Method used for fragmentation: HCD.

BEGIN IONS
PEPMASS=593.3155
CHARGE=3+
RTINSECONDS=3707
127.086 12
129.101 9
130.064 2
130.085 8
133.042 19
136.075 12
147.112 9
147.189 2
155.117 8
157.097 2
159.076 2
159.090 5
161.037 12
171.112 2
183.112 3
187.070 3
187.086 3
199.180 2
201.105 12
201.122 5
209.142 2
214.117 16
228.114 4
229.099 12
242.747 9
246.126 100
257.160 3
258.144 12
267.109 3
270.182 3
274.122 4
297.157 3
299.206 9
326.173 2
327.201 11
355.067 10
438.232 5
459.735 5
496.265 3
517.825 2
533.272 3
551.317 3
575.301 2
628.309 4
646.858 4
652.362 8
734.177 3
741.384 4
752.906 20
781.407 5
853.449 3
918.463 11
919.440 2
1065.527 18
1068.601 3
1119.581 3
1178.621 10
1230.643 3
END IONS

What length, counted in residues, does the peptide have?
15 residues in total.

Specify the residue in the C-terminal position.
The residue is lysine (K).

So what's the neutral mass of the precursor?
Take the m/z, subtract 1.00728, multiply what remains by 3, and you get 1776.925 Da.

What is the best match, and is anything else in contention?
C[Carbamidomethyl]IGGVILFHETLYQK - 0.99

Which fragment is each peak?
147.112  y1
438.232  y3
551.317  y4
652.362  y5
781.407  y6
918.463  y7
459.735  y7(2+)
1065.527  y8
533.272  y8(2+)
1178.621  y9
752.906  y13(2+)
274.122  b2
129.101  y1-H2O
130.085  y1-NH3
257.160  y2-H2O
258.144  y2-NH3
133.042  a1
246.126  a2
157.097  internal GV
171.112  internal IG
214.117  internal GGV
267.109  internal HE
270.182  internal GVI
327.201  internal IGGV
136.075  immonium Y

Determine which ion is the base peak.
For m/z 246.126, the assignment is a2: the first 2 residues (CI), charge 1+, minus CO.

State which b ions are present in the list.
b2.

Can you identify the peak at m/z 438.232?
m/z 438.232 corresponds to y3, i.e. the last 3 residues (YQK), charge 1+.

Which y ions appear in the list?
y1, y3, y4, y5, y6, y7, y8, y9 and y13.